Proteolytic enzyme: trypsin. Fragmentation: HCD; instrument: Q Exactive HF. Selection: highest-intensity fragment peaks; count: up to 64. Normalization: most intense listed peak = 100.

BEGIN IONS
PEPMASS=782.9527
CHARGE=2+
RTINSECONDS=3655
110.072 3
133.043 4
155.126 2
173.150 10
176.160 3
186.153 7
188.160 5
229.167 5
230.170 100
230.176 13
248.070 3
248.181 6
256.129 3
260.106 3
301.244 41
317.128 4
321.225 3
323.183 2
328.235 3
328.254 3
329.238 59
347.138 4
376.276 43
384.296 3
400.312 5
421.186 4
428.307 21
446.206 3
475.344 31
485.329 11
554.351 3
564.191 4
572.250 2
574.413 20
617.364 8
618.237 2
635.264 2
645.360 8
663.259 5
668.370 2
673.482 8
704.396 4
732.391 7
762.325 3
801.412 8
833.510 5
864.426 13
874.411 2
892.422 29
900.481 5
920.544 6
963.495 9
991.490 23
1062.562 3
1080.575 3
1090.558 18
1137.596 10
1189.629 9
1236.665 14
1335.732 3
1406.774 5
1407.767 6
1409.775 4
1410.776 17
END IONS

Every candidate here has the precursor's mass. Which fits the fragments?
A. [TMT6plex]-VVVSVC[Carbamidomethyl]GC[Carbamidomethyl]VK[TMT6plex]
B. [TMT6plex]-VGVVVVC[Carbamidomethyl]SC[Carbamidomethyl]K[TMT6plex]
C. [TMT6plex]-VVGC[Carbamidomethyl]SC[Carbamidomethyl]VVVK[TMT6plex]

Option C. Matched b and y ions per candidate: 8 for A, 6 for B and 18 for C.

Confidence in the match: confident
What each peak is:
  133.04 Imm-C(cam)
  230.17 cleaved tag
  248.07 int. C[Carbamidomethyl]S
  260.11 int. C[Carbamidomethyl]V
  301.24 a1
  317.13 int. VGC[Carbamidomethyl]
  329.24 b1
  347.14 int. SC[Carbamidomethyl]V
  376.28 y1
  400.31 a2
  428.31 b2
  446.21 int. SC[Carbamidomethyl]VV
  475.34 y2
  485.33 b3
  574.41 y3
  617.36 a4
  645.36 b4
  673.48 y4
  704.40 a5
  732.39 b5
  833.51 y5
  864.43 a6
  874.41 b6-H2O
  892.42 b6
  920.54 y6
  963.50 a7
  991.49 b7
  1062.56 y7-H2O
  1080.58 y7
  1090.56 b8
  1137.60 y8
  1189.63 b9
  1236.67 y9